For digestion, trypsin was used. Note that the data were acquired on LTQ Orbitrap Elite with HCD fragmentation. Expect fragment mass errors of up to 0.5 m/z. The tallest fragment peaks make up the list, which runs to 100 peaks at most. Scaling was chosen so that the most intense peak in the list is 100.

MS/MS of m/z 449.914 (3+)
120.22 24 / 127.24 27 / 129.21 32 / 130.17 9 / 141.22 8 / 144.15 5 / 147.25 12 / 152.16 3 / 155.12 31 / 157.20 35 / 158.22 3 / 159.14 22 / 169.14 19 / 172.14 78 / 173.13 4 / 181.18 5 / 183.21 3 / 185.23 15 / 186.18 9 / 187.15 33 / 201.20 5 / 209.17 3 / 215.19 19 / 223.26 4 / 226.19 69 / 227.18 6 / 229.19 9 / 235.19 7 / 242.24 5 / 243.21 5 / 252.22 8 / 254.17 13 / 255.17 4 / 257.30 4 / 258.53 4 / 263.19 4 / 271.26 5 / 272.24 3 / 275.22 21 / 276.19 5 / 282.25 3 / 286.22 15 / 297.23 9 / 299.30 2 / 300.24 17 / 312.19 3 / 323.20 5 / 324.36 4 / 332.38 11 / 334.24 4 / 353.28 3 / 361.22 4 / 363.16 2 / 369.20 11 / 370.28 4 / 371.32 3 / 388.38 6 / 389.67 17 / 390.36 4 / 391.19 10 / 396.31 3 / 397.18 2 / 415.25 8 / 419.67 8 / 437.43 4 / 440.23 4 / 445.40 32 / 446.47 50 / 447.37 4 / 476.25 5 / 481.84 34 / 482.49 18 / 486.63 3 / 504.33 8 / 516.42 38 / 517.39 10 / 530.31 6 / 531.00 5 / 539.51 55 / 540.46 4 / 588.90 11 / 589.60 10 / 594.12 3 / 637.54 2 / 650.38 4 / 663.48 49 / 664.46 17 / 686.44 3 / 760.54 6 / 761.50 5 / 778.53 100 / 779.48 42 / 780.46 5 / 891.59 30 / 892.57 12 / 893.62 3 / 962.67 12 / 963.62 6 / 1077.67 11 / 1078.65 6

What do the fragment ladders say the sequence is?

The precursor at m/z 449.914 with charge 3+ has a neutral mass of 1346.720 Da.

Here is the y series, read from the C-terminus and starting from water plus a proton (19.018):
y1 147.25: +128.23 = K/Q
y2 275.22: +127.97 = K/Q
y3 388.38: +113.16 = L/I
y4 445.40: +57.02 = G
y5 516.42: +71.02 = A
y6 663.48: +147.06 = F
y7 778.53: +115.05 = D
y8 891.59: +113.06 = L/I
y9 962.67: +71.08 = A
y10 1077.67: +115.00 = D
Last y -> MH+ (whole peptide): 270.06 = a gap (could be N + R, in either order)

Reading from the N-terminal end, the b series starts at a proton (1.007):
b2 172.14: +171.13 = a gap (could be G + N, in either order)
b3 271.26: +99.12 = V

The steps fix [gap 171.13]VDALDFAGL(K/Q)(K/Q), where a mass stands for residues that they leave open. L is written for L/I.

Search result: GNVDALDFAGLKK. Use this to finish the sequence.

- GN: calculated 171.064, observed 171.13
Total: 1346.719 Da calculated, 1346.720 Da from the precursor.

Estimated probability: 99%
Peaks accounted for: 120.22 F immonium; 129.21 y1-H2O; 144.15 a2; 147.25 y1; 155.12 b2-NH3; 172.14 b2; 243.21 a3; 254.17 b3-NH3; 257.30 y2-H2O; 271.26 b3; 275.22 y2; 332.38 y6++; 369.20 b4-NH3; 370.28 b4-NH3 isotope; 388.38 y3; 389.67 y7++; 440.23 b5-NH3; 445.40 y4; 446.47 y8++; 481.84 y9++; 516.42 y5; 517.39 y5 isotope; 539.51 y10++; 588.90 y11++; 663.48 y6; 664.46 y6 isotope; 760.54 y7-H2O; 778.53 y7; 779.48 y7 isotope; 891.59 y8; 892.57 y8 isotope; 962.67 y9; 963.62 y9 isotope; 1077.67 y10; 1078.65 y10 isotope